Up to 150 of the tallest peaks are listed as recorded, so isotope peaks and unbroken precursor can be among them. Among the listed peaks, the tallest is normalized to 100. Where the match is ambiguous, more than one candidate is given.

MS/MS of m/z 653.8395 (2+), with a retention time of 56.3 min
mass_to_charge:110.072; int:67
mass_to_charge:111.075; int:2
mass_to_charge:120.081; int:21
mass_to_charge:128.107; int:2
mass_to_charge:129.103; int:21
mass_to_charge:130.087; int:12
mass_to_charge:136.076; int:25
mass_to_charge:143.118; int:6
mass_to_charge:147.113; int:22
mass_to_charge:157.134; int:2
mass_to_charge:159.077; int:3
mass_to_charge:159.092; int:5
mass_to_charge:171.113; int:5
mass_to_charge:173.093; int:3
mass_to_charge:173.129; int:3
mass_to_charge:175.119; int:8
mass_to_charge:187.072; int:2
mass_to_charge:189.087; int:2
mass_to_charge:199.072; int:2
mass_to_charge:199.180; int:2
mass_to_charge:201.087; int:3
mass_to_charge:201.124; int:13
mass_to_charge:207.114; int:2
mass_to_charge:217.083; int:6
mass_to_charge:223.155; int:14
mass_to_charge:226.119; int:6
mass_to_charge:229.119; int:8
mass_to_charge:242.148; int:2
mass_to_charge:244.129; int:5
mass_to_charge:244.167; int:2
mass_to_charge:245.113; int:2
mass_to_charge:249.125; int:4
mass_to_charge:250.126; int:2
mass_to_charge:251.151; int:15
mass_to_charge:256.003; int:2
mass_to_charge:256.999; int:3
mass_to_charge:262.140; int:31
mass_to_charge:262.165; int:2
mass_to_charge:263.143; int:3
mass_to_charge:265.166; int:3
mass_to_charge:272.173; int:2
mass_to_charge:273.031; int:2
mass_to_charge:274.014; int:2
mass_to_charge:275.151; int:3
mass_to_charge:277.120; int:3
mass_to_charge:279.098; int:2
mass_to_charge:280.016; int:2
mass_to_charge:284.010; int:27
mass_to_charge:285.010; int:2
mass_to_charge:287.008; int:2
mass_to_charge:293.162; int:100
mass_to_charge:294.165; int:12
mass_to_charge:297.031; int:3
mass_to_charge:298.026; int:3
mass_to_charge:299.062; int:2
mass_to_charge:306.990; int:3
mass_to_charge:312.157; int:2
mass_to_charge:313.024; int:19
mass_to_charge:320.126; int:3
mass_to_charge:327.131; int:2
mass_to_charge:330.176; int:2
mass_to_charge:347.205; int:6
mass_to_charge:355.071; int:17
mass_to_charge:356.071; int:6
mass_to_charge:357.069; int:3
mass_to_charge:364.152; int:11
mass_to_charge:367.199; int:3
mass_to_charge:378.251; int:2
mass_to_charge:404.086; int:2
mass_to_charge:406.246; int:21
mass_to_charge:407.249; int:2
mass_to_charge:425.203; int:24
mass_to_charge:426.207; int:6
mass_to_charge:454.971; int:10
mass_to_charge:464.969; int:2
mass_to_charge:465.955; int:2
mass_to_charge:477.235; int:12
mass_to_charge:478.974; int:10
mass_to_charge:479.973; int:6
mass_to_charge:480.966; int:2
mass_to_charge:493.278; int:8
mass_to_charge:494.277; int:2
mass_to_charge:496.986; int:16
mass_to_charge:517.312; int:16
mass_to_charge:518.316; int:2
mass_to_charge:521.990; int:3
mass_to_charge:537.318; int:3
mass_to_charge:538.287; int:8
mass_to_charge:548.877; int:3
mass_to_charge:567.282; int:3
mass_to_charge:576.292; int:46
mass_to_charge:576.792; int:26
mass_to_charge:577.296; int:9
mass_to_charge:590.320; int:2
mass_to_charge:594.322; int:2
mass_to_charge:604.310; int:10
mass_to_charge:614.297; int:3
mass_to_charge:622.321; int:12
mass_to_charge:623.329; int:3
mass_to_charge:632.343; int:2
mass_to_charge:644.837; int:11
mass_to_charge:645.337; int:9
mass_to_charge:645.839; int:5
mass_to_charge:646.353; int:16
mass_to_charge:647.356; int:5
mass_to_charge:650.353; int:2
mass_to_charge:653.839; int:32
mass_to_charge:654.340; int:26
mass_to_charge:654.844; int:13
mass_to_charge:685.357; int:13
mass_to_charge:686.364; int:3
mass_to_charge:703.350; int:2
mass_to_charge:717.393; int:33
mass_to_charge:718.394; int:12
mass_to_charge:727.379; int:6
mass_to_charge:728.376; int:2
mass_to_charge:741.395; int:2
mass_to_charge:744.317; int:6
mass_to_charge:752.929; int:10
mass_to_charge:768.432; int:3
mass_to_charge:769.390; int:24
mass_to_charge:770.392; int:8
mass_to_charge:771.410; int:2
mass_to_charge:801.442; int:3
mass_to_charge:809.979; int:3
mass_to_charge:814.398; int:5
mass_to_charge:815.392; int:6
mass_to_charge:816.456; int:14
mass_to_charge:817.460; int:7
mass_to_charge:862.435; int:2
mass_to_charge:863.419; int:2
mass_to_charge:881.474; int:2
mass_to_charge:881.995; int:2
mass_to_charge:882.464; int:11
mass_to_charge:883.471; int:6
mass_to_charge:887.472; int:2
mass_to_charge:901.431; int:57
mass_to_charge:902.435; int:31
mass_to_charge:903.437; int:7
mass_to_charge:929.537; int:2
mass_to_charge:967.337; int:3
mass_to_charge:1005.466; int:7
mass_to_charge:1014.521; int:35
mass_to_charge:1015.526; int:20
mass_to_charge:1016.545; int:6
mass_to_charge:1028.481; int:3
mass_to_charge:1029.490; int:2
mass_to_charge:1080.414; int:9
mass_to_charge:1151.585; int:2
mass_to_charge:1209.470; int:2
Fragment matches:
imm. H	110.072
imm. H iso1	111.075
imm. F	120.081
a1	128.107
y1-H2O	129.103
y1-NH3	130.087
imm. Y	136.076
y1	147.113
int IS-CO	173.129
int SE-CO	189.087
int SE-H2O	199.072
int IS	201.124
int SE	217.083
int HI-CO	223.155
y2-H2O	244.129
y2-NH3	245.113
int EF-CO	249.125
int EF-CO iso1	250.126
int HI	251.151
y2	262.140
y2 iso1	263.143
a2	265.166
b2-H2O	275.151
int EF	277.120
int YD	279.098
b2	293.162
b2 iso1	294.165
int SEF	364.152
a3	378.251
b3	406.246
b3 iso1	407.249
y3	425.203
y3 iso1	426.207
int ISEF	477.235
b4	493.278
b4 iso1	494.277
y4	538.287
y9-H2O^2	567.282
y9^2	576.292
y9^2 iso1	576.792
y9^2 iso2	577.296
a5	594.322
b5-H2O	604.310
b5	622.321
b5 iso1	623.329
p-H2O^2	644.837
p-H2O^2 iso1	645.337
p-H2O^2 iso2	645.839
p^2	653.839
p^2 iso1	654.340
p^2 iso2	654.844
y5	685.357
y5 iso1	686.364
a6	741.395
b6	769.390
b6 iso1	770.392
y6	814.398
y7	901.431
y7 iso1	902.435
y7 iso2	903.437
y8	1014.521
y8 iso1	1015.526
y9	1151.585
Suggested sequence: [+42.0106]-LHISEFLYDK
Probability correct: 0.99
Elemental formula: C62H91N13O18; Precursor error: +3.0 ppm; Share of listed intensity explained: 67%; Protein: Putative ATP-dependent RNA helicase DHX57 (DHX57, Q6P158); Position in protein: 387-396; Taxon: Homo sapiens; Measured neutral mass: 1305.664 Da

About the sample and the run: Biological source: Homo sapiens. Digestion enzyme: trypsin. Acquired with HCD fragmentation.